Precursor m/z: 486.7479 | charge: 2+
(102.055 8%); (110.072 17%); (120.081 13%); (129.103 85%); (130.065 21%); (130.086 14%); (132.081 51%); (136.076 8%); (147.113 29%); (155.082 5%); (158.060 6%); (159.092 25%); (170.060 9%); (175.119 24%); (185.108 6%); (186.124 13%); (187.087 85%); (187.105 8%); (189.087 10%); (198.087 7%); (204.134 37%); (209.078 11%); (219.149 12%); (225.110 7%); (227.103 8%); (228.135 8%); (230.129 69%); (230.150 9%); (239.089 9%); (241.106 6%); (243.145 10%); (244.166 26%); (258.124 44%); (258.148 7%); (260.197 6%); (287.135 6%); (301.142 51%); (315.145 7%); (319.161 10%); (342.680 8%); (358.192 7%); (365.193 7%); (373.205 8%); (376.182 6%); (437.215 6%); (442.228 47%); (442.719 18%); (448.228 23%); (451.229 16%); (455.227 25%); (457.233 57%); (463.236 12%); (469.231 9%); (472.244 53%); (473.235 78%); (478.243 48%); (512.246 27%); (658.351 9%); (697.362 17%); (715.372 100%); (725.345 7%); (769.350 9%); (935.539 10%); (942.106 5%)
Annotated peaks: 129.103 y1-H2O, 130.086 y1-NH3, 147.113 y1, 159.092 imm W, 186.124 y2-H2O, 187.105 y2-NH3, 204.134 y2, 230.129 a2, 243.145 int. GGK, 258.124 b2, 315.145 b3, 319.161 y3, 358.192 y8++, 376.182 y4, 442.719 y9-NH3++, 451.229 y9++, 473.235 y5, 658.351 y7, 715.372 y8
ID: AWGGKPGN[Deamidated]GK - 99%
Modified residues: deamidation on N8
Formula: C43H65N13O13
Calculated mass: 971.4825 Da
Backbone bonds with an ion: 8 of 9
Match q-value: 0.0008
Neutral mass: 971.481 Da

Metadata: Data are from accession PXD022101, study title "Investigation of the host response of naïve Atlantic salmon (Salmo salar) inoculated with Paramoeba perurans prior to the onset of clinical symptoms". Source organism: Salmo salar. The sample: material: blood serum. The protease here was trypsin. The instrument was Q Exactive, and the fragmentation method was HCD.